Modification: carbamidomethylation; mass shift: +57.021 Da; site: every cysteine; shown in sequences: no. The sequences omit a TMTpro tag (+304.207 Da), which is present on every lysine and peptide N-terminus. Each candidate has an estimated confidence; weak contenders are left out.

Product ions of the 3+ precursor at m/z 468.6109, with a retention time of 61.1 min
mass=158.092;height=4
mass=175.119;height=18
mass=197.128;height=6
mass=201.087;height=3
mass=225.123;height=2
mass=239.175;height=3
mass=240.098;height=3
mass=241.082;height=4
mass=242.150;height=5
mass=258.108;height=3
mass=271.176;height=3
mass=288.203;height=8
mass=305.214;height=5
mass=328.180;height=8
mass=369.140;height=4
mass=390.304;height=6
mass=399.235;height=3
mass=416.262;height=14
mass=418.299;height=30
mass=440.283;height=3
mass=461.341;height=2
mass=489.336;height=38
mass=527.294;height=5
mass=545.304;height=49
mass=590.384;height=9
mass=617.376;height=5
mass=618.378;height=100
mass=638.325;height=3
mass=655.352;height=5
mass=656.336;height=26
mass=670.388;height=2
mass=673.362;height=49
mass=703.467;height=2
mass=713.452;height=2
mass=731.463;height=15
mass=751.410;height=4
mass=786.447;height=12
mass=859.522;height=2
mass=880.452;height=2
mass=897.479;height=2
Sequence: LAELQEQLR [99%]
Modified residues: only the fixed ones; Molecular formula: C55[13C]7H107N15[15N]2O19; Calculated monoisotopic mass: 1402.8105 Da; Backbone bonds with an ion: 8 of 8; Taxon: Mus musculus; Order not fixed by the main ion series: none
Peak annotations: y1-NH3 = 158.092, y1 = 175.119, internal AE = 201.087, internal QE-H2O = 240.098, internal LQ = 242.150, internal QE = 258.108, y2-NH3 = 271.176, y2 = 288.203, tag ion = 305.214, y5-H2O(2+) = 328.180, a1 = 390.304, y3-NH3 = 399.235, y3 = 416.262, b1 = 418.299, a2 = 461.341, b2 = 489.336, y4-H2O = 527.294, y4 = 545.304, a3 = 590.384, b3 = 618.378, y5-H2O = 655.352, y5-NH3 = 656.336, y5 = 673.362, a4 = 703.467, b4-H2O = 713.452, b4 = 731.463, y6 = 786.447, b5 = 859.522, y7-H2O = 897.479

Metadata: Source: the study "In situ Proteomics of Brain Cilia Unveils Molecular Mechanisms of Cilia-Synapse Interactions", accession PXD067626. The analysed material came from Mus musculus. Sample conditions: extract: streptavidin-enriched biotinylated proteins; fraction: fraction 5. Proteins were proteolysed with trypsin. Fragmentation = HCD.